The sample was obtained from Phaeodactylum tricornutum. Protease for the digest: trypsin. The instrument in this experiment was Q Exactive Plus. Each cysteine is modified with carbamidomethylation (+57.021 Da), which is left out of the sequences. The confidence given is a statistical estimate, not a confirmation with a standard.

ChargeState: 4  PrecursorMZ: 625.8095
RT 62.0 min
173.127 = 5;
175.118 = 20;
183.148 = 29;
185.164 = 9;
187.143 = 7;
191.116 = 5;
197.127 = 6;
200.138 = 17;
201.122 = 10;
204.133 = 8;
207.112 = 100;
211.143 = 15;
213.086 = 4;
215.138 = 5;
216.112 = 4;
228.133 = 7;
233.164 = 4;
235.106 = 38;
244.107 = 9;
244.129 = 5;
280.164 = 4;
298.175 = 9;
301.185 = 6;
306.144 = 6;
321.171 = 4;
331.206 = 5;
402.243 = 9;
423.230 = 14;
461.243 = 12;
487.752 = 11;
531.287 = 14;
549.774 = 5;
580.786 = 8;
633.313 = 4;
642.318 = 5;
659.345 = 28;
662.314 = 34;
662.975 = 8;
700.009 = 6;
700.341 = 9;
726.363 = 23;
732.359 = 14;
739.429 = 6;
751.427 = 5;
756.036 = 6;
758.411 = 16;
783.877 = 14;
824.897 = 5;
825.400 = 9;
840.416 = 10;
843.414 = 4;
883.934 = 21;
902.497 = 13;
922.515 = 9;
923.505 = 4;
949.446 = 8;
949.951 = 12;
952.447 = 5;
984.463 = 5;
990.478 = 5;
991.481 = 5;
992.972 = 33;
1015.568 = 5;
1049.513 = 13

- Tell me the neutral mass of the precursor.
  Applying (m/z − 1.00728) × 4 yields 2499.209 Da.

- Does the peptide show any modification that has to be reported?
  No, there is none to report.

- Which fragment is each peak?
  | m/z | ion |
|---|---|
| 173.127 | internal LS-CO |
| 175.118 | y1 |
| 183.148 | internal PL-CO |
| 201.122 | internal LS |
| 207.112 | a2 |
| 211.143 | internal PL |
| 235.106 | b2 |
| 244.129 | internal DK |
| 280.164 | internal PLS-H2O |
| 298.175 | internal PLS |
| 306.144 | b3 |
| 423.230 | y7++ |
| 461.243 | y4 |
| 487.752 | y8++ |
| 580.786 | y10++ |
| 642.318 | b17+++ |
| 662.314 | y11++ |
| 700.009 | y18+++ |
| 700.341 | y18+++ iso1 |
| 726.363 | y12++ |
| 732.359 | y19+++ |
| 756.036 | y20+++ |
| 783.877 | y13++ |
| 840.416 | y14++ |
| 883.934 | y15++ |
| 949.446 | y16++ |
| 949.951 | y16++ iso1 |
| 984.463 | y17-NH3++ |
| 992.972 | y17++ |

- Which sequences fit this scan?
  {"SFAPLSMSLDKYADELRDTANR": "secure, 99%"}

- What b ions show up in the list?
  b2, b3 and b17.

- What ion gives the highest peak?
  m/z 207.112 is due to a2, that is, the first 2 residues (SF), charge 1+, minus CO.